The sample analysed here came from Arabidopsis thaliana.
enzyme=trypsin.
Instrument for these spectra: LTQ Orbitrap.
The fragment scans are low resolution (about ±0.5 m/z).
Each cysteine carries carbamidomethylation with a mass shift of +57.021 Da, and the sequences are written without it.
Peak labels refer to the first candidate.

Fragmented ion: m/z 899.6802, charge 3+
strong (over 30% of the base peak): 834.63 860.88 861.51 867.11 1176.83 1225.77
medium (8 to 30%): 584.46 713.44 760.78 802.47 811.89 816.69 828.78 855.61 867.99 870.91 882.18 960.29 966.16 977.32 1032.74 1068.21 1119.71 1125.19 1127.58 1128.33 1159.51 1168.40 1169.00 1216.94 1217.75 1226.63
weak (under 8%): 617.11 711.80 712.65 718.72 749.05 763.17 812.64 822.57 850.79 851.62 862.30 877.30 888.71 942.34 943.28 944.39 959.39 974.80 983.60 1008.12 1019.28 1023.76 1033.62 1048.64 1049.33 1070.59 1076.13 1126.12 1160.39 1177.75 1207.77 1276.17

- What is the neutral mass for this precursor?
  2696.019 Da, calculated as (m/z − 1.00728) × 3.

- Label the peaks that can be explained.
  584.46	y5
711.80	y12-H3PO4²⁺
713.44	y6
760.78	y12²⁺
860.88	y14²⁺
867.11	p-H3PO4³⁺
870.91	b15²⁺ or y22³⁺
959.39	b9-H2O
960.29	b9-NH3
974.80	y16²⁺
977.32	b9
1032.74	y17²⁺
1068.21	y18²⁺
1076.13	y19-H3PO4²⁺
1119.71	y20-H3PO4²⁺
1125.19	y19²⁺
1159.51	y20-H2O²⁺ or b11-H2O
1168.40	y20²⁺
1176.83	y21-H3PO4²⁺
1225.77	y21²⁺
1276.17	b22²⁺

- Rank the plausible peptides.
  {"SCNSNADEVAENS[Phospho]S[Phospho]DEDEPKVLK": 0.99}